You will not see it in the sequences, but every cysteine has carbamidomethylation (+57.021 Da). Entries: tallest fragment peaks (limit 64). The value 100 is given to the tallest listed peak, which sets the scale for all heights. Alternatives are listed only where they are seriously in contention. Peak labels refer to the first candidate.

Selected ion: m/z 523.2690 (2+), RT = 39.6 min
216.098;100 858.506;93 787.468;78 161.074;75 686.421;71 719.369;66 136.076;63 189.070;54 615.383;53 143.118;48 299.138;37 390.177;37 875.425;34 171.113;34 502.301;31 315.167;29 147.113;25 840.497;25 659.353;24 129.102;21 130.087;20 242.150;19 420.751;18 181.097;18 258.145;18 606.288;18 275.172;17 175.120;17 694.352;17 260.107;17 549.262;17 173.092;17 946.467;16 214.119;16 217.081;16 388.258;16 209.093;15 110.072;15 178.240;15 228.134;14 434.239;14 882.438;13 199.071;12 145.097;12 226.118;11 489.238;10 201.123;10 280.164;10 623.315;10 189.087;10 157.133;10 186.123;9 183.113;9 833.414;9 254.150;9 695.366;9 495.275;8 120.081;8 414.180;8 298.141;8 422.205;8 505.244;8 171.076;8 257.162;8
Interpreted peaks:
136.08 → immonium Y
143.12 → a2
390.18 → y3
875.43 → y8
171.11 → b2
659.35 → y6
258.15 → b3
946.47 → y9
110.07 → immonium H
Peptide: VASEGLVHAY
Posterior probability: 0.85
PTMs: none
Backbone bonds with an ion: 5 of 9
Precursor neutral mass: 1044.523 Da
Peptide ends: one end was not made by the enzyme
Order not shown by the fragments: G5-V7, H8-Y10

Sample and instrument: The origin of the sample is Moorella thermoacetica ATCC 39073. Conditions of this sample: strain: ATCC 39073. Proteins were proteolysed with trypsin. Instrument = Orbitrap Fusion Lumos; fragmentation = HCD.